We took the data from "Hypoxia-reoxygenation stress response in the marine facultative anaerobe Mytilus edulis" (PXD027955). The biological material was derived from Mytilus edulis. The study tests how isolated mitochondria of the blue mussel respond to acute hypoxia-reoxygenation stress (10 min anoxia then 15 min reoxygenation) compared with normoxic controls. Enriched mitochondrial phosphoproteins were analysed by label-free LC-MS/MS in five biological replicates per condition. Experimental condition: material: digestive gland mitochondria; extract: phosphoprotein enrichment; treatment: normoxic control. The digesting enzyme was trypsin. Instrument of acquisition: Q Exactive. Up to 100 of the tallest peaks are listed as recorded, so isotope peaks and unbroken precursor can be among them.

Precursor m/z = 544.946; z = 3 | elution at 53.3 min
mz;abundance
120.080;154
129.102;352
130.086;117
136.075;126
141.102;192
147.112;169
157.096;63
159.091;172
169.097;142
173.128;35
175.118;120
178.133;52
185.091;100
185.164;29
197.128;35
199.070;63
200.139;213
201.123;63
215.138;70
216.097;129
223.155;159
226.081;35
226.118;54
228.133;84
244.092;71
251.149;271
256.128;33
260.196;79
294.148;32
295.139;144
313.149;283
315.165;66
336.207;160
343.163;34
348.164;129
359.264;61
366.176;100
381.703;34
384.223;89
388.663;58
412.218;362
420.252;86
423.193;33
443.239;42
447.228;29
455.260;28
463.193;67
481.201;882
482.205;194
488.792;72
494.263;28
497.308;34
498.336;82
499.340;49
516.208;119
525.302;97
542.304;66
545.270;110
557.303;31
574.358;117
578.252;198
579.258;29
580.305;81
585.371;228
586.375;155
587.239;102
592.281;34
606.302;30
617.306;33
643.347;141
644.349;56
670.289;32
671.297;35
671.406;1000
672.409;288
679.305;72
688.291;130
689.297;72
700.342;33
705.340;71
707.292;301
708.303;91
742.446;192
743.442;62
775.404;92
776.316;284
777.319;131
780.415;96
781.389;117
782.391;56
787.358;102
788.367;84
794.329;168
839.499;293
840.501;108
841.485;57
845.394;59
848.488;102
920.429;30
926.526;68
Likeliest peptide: HLDDPESPAPSQVIK [0.99]
Mods: none; Formula: C71H113N19O25; Calculated monoisotopic mass: 1631.8155 Da; Matched intensity: 67%; Observed mass: 1631.816 Da
Fragment ions: 671.406 -> y6 | 481.201 -> b4 | 412.218 -> PSQV internal | 129.102 -> y1-H2O | 707.292 -> b6 | 839.499 -> y8 | 672.409 -> y6+i | 776.316 -> b7-H2O | 313.149 -> PSQ internal | 251.149 -> b2 | 200.139 -> QV-CO internal | 578.252 -> b5 | 482.205 -> b4+i | 141.102 -> PA-CO internal | 742.446 -> y7 | 147.112 -> y1 | 794.329 -> b7 | 336.207 -> y6(2+) | 223.155 -> a2 | 295.139 -> PSQ-H2O internal | 169.097 -> PA internal | 777.319 -> b7-H2O+i | 348.164 -> b3-H2O | 216.097 -> SQ internal | 130.086 -> y1-NH3 | 574.358 -> y5 | 840.501 -> y8+i | 366.176 -> b3 | 185.091 -> SP internal | 525.302 -> PSQVI internal | 420.252 -> y8(2+) | 228.133 -> QV internal | 580.305 -> PAPSQV internal | 260.196 -> y2 | 679.305 -> a6 | 926.526 -> y9 | 463.193 -> b4-H2O | 315.165 -> SQV internal | 157.096 -> SP-CO internal | 359.264 -> y3 | 388.663 -> b7-H2O(2+) | 256.128 -> SPA internal | 579.258 -> b5+i